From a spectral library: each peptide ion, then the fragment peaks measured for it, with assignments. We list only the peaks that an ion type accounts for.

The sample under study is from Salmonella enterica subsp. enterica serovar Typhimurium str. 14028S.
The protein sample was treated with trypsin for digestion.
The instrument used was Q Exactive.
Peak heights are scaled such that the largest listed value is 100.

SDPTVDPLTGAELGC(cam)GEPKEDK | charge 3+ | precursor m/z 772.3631
171.1129	5	int(LG)
175.0718	3	a2
181.0972	6	int(PT-H2O)
183.1493	1	int(PL-CO)
199.1079	8	int(PT)
203.0667	3	b2
211.1443	1	int(PL)
226.1552	2	int(PK)
262.1398	4	y2
280.1654	4	int(PTV-H2O)
298.1762	1	int(PTV)
316.1505	1	int(TVD)
326.1708	2	int(DPL)
373.1720	1	y3-H2O
383.1561	6	b4-H2O
391.1832	1	y3
401.1673	1	b4
413.2034	19	int(DPTV)
427.2215	2	int(DPLT)
481.7154	2	y8²⁺
482.2226	5	b5-H2O
500.2352	1	b5
569.2952	3	int(PLTGAE)
598.3216	1	y5-H2O
616.3308	20	y5
623.3395	1	int(PTVDPL)
705.0079	2	y20³⁺
802.3932	11	y7
957.9580	2	y18²⁺
962.4268	5	y8
1019.4472	32	y9
1132.5314	17	y10
1261.5787	9	y11
1332.6044	2	y12
1389.6348	22	y13
1490.6862	24	y14
1682.8066	7	y16-H2O
1700.8075	100	y16
1797.8344	4	y17-H2O
1815.8453	40	y17
1914.9082	23	y18
2015.9519	23	y19
2113.0161	83	y20
Estimated confidence: very strong

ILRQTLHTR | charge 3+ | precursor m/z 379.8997
86.0970	48	imm. L/I
110.0719	18	imm. H
207.1173	10	y3²⁺
413.2259	21	y3
456.2618	15	y7²⁺
612.3818	22	b5
1024.6033	100	y8
1137.6908	70	precursor
Estimated confidence: very strong